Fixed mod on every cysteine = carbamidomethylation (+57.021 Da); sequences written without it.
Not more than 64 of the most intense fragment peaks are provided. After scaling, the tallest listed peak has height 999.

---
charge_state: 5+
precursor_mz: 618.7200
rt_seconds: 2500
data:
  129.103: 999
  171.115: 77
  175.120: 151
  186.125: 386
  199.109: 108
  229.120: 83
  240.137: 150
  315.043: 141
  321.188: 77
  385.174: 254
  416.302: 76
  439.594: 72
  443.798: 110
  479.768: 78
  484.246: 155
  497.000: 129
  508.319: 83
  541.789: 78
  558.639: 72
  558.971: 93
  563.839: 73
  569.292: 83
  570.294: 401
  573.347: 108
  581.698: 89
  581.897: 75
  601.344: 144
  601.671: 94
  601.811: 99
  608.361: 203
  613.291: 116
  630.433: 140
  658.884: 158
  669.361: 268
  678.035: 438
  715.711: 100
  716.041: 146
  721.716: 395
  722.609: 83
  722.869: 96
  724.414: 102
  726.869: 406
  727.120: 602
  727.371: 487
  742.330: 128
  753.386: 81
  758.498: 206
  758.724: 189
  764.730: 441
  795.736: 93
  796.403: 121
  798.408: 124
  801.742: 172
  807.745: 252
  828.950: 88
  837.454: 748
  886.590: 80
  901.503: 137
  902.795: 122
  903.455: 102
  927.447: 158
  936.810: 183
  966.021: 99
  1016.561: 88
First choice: GKPTGEVEEMTEKPEMTAEEKQTLLKR, 0.99
PTMs: none | Monoisotopic mass: 3088.5421 Da | Precursor error: +7.0 ppm | Explained intensity: 57% | Cleavages seen: 19 of 26 | Source protein: Cilia- and flagella-associated protein 36 (CFAP36, Q96G28) | Position in protein: 302-328 | Organism: Homo sapiens
Explained peaks:
int PT-CO	171.115
y(1)	175.120
b(2)	186.125
int PT	199.109
int EV	229.120
int PTGE	385.174
y(3)	416.302
y(11)^3+	439.594
y(7)^2+	443.798
int EKPE	484.246
y(8)^2+	508.319
y(14)^3+	558.639
y(14)^3+ 13C	558.971
y(9)-H2O^2+	563.839
b(6)	570.294
y(25)^5+	581.698
y(25)^5+ 13C	581.897
y(15)^3+	601.344
y(10)^2+	608.361
int PTGEVE	613.291
y(5)	630.433
y(11)^2+	658.884
b(7)	669.361
y(17)^3+	678.035
y(18)^3+	721.716
y(12)^2+	724.414
y(6)	758.498
y(19)^3+	764.730
b(8)	798.408
y(20)^3+	807.745
y(14)-NH3^2+	828.950
y(14)^2+	837.454
y(7)	886.590
y(15)^2+	901.503
y(23)^3+	902.795
b(9)	927.447
y(16)^2+	966.021

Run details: Sample organism: Homo sapiens. Proteolytic enzyme: trypsin. Frag. method: HCD.